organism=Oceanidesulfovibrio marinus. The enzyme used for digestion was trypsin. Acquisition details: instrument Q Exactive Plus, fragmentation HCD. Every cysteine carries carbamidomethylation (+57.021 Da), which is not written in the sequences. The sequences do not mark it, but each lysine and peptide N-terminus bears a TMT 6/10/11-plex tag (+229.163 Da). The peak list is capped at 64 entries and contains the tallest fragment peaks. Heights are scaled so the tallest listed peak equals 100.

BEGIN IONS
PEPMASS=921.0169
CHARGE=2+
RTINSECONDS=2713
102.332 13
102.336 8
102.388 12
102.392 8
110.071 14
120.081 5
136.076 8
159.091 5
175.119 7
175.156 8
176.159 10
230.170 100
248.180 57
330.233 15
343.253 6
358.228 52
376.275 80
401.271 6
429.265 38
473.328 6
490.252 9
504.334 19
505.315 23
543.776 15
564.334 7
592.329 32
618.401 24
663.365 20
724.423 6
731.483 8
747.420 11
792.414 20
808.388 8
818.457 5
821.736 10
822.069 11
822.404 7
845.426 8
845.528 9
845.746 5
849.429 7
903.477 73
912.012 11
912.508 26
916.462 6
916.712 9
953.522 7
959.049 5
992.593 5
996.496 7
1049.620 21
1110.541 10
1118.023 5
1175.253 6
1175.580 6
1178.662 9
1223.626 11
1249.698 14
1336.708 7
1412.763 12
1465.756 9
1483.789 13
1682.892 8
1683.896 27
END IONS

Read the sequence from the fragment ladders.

Converting the precursor at m/z 921.0169 (2+) to neutral mass gives 1840.019 Da.

The y ladder begins at 19.018 (water plus a proton) and is read from the C-terminus:
y1 376.275: +357.257 = K(+229.16)
y2 505.315: +129.040 = E
y3 618.401: +113.086 = L/I
y4 731.483: +113.082 = L/I
y5 845.528: +114.045 = N
y6 992.593: +147.065 = F
y7 1049.620: +57.027 = G
y8 1178.662: +129.042 = E
y9 1249.698: +71.036 = A
y10 1412.763: +163.065 = Y
y11 1483.789: +71.026 = A
Remaining mass between the last y ion and MH+: 357.24 = Q with the terminal +229.16

In the b series, reading runs from the N-terminus and begins at a proton (1.007):
b1 358.228: +357.221 = Q with the terminal +229.16
b2 429.265: +71.037 = A
b3 592.329: +163.064 = Y
b4 663.365: +71.036 = A
b5 792.414: +129.049 = E
b6 849.429: +57.015 = G
b7 996.496: +147.067 = F
b8 1110.541: +114.045 = N
b9 1223.626: +113.085 = L/I
b10 1336.708: +113.082 = L/I
b11 1465.756: +129.048 = E
End of the b ladder to MH+ - H2O: 357.26 = K(+229.16)

The matching sequence is QAYAEGFNILEK, which has a calculated mass of 1840.014 Da. Telling L from I takes more than these masses.

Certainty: 99%
Matched peaks:
- y1, 376.275
- y2, 505.315
- y3, 618.401
- y4, 731.483
- y5, 845.528
- y6, 992.593
- y7, 1049.620
- y8, 1178.662
- y9, 1249.698
- y10, 1412.763
- y11, 1483.789
- b1, 358.228
- b2, 429.265
- b3, 592.329
- b4, 663.365
- b5, 792.414
- b6, 849.429
- b7, 996.496
- b8, 1110.541
- b9, 1223.626
- b10, 1336.708
- b11, 1465.756
- a1, 330.233
- a2, 401.271
- a3, 564.334
- prec-H2O 2+, 912.012
- prec-NH3 2+, 912.508
- imm(F), 120.081
- imm(Y), 136.076
- tag ion, 230.170